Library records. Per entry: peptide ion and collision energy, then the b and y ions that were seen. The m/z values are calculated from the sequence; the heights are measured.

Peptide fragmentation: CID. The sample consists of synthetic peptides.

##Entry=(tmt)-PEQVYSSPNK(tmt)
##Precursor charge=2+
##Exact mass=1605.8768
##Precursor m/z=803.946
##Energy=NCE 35
Mass | rel_int % | label
327.22 | 1 | b(1)
376.28 | 27 | y(1)
381.22 | 1 | y(5)²⁺
456.27 | 57 | b(2)
462.75 | 2 | y(6)²⁺
490.32 | 5 | y(2)
512.29 | 1 | y(7)²⁺
576.32 | 4 | y(8)²⁺
584.32 | 76 | b(3)
587.37 | 100 | y(3)
640.84 | 7 | y(9)²⁺
674.40 | 56 | y(4)
683.39 | 76 | b(4)
761.44 | 78 | y(5)
846.46 | 55 | b(5)
924.50 | 94 | y(6)
933.49 | 38 | b(6)
1020.52 | 42 | b(7)
1023.57 | 43 | y(7)
1117.57 | 3 | b(8)
1151.63 | 40 | y(8)
1231.62 | 16 | b(9)
1280.67 | 6 | y(9)

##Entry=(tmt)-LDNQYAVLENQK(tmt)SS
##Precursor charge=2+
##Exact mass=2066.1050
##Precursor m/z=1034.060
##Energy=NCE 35
Mass | rel_int % | label
343.25 | 3 | b(1)
458.28 | 63 | b(2)
550.34 | 14 | y(3)
567.32 | 73 | y(8)²⁺
572.32 | 12 | b(3)
678.40 | 34 | y(4)
700.38 | 32 | b(4)
748.40 | 8 | y(11)²⁺
792.44 | 43 | y(5)
805.42 | 5 | y(12)²⁺
862.94 | 11 | y(13)²⁺
863.45 | 42 | b(5)
921.48 | 61 | y(6)
934.48 | 100 | b(6)
938.02 | 69 | b(12)²⁺
981.54 | 67 | b(13)²⁺
1133.64 | 24 | y(8)
1146.64 | 30 | b(8)
1204.67 | 37 | y(9)
1275.68 | 32 | b(9)
1367.74 | 15 | y(10)
1389.72 | 10 | b(10)
1495.80 | 5 | y(11)
1517.78 | 7 | b(11)
1609.84 | 34 | y(12)
1724.87 | 7 | y(13)

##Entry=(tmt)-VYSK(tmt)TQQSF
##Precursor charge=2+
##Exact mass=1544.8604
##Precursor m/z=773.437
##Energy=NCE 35
Mass | rel_int % | label
329.24 | 23 | b(1)
381.18 | 1 | y(3)
468.80 | 11 | b(4)²⁺
492.30 | 14 | b(2)
509.24 | 1 | y(4)
519.32 | 13 | b(5)²⁺
527.79 | 5 | y(7)²⁺
579.33 | 6 | b(3)
583.35 | 45 | b(6)²⁺
647.38 | 100 | b(7)²⁺
690.90 | 74 | b(8)²⁺
936.59 | 9 | b(4)
967.54 | 11 | y(6)
1037.64 | 9 | b(5)
1054.57 | 27 | y(7)
1165.70 | 10 | b(6)
1217.64 | 62 | y(8)

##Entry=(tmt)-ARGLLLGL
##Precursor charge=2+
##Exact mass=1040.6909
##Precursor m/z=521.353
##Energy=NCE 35
Mass | rel_int % | label
189.12 | 19 | y(2)
301.21 | 1 | b(1)
302.21 | 7 | y(3)
314.21 | 8 | b(4)²⁺
370.75 | 56 | b(5)²⁺
415.29 | 9 | y(4)
427.29 | 97 | b(6)²⁺
455.81 | 100 | b(7)²⁺
457.31 | 9 | b(2)
514.33 | 2 | b(3)
585.40 | 3 | y(6)
627.41 | 8 | b(4)
740.50 | 42 | b(5)
741.50 | 6 | y(7)
853.58 | 33 | b(6)
910.60 | 12 | b(7)

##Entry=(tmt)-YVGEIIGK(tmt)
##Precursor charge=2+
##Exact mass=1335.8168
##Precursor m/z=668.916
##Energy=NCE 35
Mass | rel_int % | label
330.24 | 1 | y(4)²⁺
376.28 | 20 | y(1)
393.23 | 94 | b(1)
394.76 | 22 | y(5)²⁺
423.27 | 11 | y(6)²⁺
433.30 | 84 | y(2)
472.80 | 3 | y(7)²⁺
492.30 | 59 | b(2)
546.38 | 75 | y(3)
549.32 | 23 | b(3)
659.47 | 72 | y(4)
678.37 | 67 | b(4)
788.51 | 19 | y(5)
791.45 | 66 | b(5)
845.53 | 100 | y(6)
904.53 | 52 | b(6)
944.60 | 77 | y(7)
961.56 | 11 | b(7)

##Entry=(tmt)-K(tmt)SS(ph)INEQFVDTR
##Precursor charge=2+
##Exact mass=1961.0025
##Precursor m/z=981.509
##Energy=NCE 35
Mass | rel_int % | label
276.17 | 22 | y(2)
391.19 | 8 | y(3)
490.26 | 4 | y(4)
561.28 | 2 | y(9)²⁺
587.43 | 30 | b(1)
637.33 | 14 | y(5)
644.78 | 2 | y(10)²⁺
663.35 | 2 | b(7)²⁺
674.46 | 17 | b(2)
688.30 | 4 | y(11)²⁺
736.88 | 2 | b(8)²⁺
765.39 | 32 | y(6)
786.42 | 4 | b(9)²⁺
841.46 | 1 | b(3)
843.93 | 6 | b(10)²⁺
894.43 | 17 | y(7)
954.54 | 4 | b(4)
1008.47 | 20 | y(8)
1068.59 | 9 | b(5)
1121.56 | 33 | y(9)
1197.63 | 21 | b(6)
1288.56 | 4 | y(10)
1325.69 | 10 | b(7)
1375.59 | 10 | y(11)
1472.76 | 7 | b(8)
1571.82 | 19 | b(9)
1686.85 | 100 | b(10)
1787.90 | 2 | b(11)

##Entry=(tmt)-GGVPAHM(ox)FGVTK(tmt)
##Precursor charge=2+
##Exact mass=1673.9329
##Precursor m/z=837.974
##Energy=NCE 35
Mass | rel_int % | label
287.19 | 7 | b(1)
344.21 | 27 | b(2)
374.72 | 1 | b(6)²⁺
376.28 | 27 | y(1)
443.28 | 100 | b(3)
448.24 | 13 | b(7)²⁺
477.32 | 41 | y(2)
521.77 | 1 | b(8)²⁺
532.79 | 5 | y(7)²⁺
540.33 | 3 | b(4)
550.28 | 4 | b(9)²⁺
576.39 | 7 | y(3)
599.82 | 2 | b(10)²⁺
611.37 | 21 | b(5)
616.84 | 21 | y(9)²⁺
633.41 | 22 | y(4)
650.34 | 6 | b(11)²⁺
666.37 | 2 | y(10)²⁺
694.88 | 3 | y(11)²⁺
748.43 | 29 | b(6)
780.48 | 39 | y(5)
895.47 | 27 | b(7)
927.52 | 14 | y(6)
1042.53 | 5 | b(8)
1064.58 | 11 | y(7)
1099.56 | 3 | b(9)
1135.61 | 7 | y(8)
1198.62 | 17 | b(10)
1232.67 | 70 | y(9)
1299.67 | 8 | b(11)

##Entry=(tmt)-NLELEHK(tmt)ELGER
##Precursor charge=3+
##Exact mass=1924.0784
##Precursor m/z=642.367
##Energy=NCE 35
Mass | rel_int % | label
344.21 | 12 | b(1)
361.18 | 6 | y(3)
457.30 | 12 | b(2)
474.27 | 41 | y(4)
480.79 | 6 | y(6)²⁺
549.32 | 100 | y(7)²⁺
586.34 | 41 | b(3)
603.31 | 6 | y(5)
613.84 | 18 | y(8)²⁺
661.90 | 29 | b(7)²⁺
670.38 | 53 | y(9)²⁺
699.42 | 24 | b(4)
726.42 | 100 | b(8)²⁺
734.90 | 18 | y(10)²⁺
782.96 | 18 | b(9)²⁺
791.44 | 24 | y(11)²⁺
811.47 | 18 | b(10)²⁺
828.47 | 41 | b(5)
875.99 | 76 | b(11)²⁺

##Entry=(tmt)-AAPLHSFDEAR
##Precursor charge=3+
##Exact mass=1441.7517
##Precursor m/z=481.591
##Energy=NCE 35
Mass | rel_int % | label
175.12 | 4 | y(1)
246.16 | 52 | y(2)
301.21 | 2 | b(1)
360.22 | 55 | b(5)²⁺
372.24 | 15 | b(2)
375.20 | 16 | y(3)
403.74 | 41 | b(6)²⁺
431.20 | 36 | y(7)²⁺
469.30 | 9 | b(3)
477.27 | 1 | b(7)²⁺
487.74 | 1 | y(8)²⁺
490.23 | 7 | y(4)
534.79 | 33 | b(8)²⁺
536.26 | 3 | y(9)²⁺
582.38 | 100 | b(4)
599.31 | 76 | b(9)²⁺
634.83 | 5 | b(10)²⁺
637.29 | 27 | y(5)
719.44 | 2 | b(5)
724.33 | 76 | y(6)
861.38 | 4 | y(7)

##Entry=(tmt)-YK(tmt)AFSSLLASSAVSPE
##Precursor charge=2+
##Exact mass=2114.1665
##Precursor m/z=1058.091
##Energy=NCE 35
Mass | rel_int % | label
332.15 | 1 | y(3)
684.92 | 26 | b(8)²⁺
720.44 | 36 | b(9)²⁺
750.49 | 2 | b(2)
763.95 | 29 | b(10)²⁺
807.47 | 16 | b(11)²⁺
821.53 | 2 | b(3)
842.99 | 25 | b(12)²⁺
892.52 | 88 | b(13)²⁺
936.04 | 100 | b(14)²⁺
968.60 | 3 | b(4)
1142.66 | 2 | b(6)
1255.75 | 6 | b(7)
1368.83 | 11 | b(8)
1439.87 | 10 | b(9)
1526.90 | 4 | b(10)
1613.93 | 2 | b(11)
1684.97 | 2 | b(12)
1784.04 | 6 | b(13)
1871.07 | 5 | b(14)

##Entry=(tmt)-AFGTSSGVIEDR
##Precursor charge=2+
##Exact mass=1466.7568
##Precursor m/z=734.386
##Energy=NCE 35
Mass | rel_int % | label
290.15 | 45 | y(2)
301.21 | 33 | b(1)
388.20 | 2 | y(7)²⁺
419.19 | 7 | y(3)
431.72 | 1 | y(8)²⁺
448.28 | 29 | b(2)
505.30 | 15 | b(3)
532.27 | 10 | y(4)
606.34 | 16 | b(4)
631.34 | 4 | y(5)
688.36 | 14 | y(6)
693.38 | 19 | b(5)
775.39 | 24 | y(7)
780.41 | 19 | b(6)
837.43 | 31 | b(7)
862.43 | 18 | y(8)
936.50 | 63 | b(8)
963.47 | 16 | y(9)
1020.50 | 48 | y(10)
1049.58 | 44 | b(9)
1167.56 | 61 | y(11)
1178.63 | 71 | b(10)
1293.65 | 100 | b(11)

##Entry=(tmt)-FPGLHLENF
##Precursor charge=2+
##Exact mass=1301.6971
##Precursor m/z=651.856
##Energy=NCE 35
Mass | rel_int % | label
280.13 | 4 | y(2)
377.24 | 20 | b(1)
391.23 | 54 | b(5)²⁺
409.17 | 2 | y(3)
447.77 | 34 | b(6)²⁺
512.29 | 100 | b(7)²⁺
522.26 | 5 | y(4)
531.31 | 3 | b(3)
569.32 | 67 | b(8)²⁺
644.40 | 24 | b(4)
659.31 | 4 | y(5)
781.46 | 27 | b(5)
894.54 | 20 | b(6)
926.47 | 12 | y(8)
1023.58 | 5 | b(7)